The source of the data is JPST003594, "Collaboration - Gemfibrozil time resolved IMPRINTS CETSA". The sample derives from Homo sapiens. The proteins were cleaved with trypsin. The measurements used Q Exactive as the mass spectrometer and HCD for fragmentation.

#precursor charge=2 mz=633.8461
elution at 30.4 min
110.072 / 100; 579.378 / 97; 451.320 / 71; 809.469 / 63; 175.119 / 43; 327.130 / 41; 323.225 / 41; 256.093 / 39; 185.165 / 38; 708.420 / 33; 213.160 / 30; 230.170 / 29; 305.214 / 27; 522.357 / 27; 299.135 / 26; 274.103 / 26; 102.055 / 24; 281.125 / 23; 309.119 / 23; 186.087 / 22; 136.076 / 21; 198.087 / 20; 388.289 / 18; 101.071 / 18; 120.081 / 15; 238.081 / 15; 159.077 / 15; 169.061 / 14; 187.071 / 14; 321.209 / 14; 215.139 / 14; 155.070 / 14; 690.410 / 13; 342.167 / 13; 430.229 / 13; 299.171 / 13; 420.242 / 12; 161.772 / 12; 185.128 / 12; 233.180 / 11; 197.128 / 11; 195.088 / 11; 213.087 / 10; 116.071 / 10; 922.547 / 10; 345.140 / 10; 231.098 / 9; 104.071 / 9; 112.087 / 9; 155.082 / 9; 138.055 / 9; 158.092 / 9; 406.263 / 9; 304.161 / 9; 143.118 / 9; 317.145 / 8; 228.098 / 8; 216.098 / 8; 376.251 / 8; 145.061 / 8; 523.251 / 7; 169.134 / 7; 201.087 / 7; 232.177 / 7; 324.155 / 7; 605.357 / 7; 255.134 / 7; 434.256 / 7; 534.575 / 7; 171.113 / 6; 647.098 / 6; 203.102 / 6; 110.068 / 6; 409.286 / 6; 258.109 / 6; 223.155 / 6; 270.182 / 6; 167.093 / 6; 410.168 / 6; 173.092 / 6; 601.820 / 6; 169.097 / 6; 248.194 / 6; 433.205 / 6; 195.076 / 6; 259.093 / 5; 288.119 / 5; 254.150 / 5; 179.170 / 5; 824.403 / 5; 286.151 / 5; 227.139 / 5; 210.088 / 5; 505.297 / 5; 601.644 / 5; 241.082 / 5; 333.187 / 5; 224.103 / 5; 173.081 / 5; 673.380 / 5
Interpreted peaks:
y_3 579.38
y_1 451.32
y_5 809.47
b_4-H2O 327.13
b_3-H2O 256.09
y_4 708.42
whole tag 305.21
y_2 522.36
b_3 274.10
a_1 102.06
int. GSA-H2O 198.09
a_2 159.08
b_2-H2O 169.06
b_2 187.07
y_4-H2O 690.41
y_6 922.55
b_4 345.14
a_4 317.15
int. GSA 216.10
int. EGA 258.11
int. TEG 288.12
First choice: EGSALTEGAK[+304.2071]
Match probability: 0.99
Monoisotopic mass: 1265.6788 Da | Intensity explained: 37% | Cleavages seen: 8 of 9 | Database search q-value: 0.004 | Source protein: Band 4.1-like protein 3 (EPB41L3, Q9Y2J2) | Location: 893-902 | Order not fixed by the main ion series: E1-G2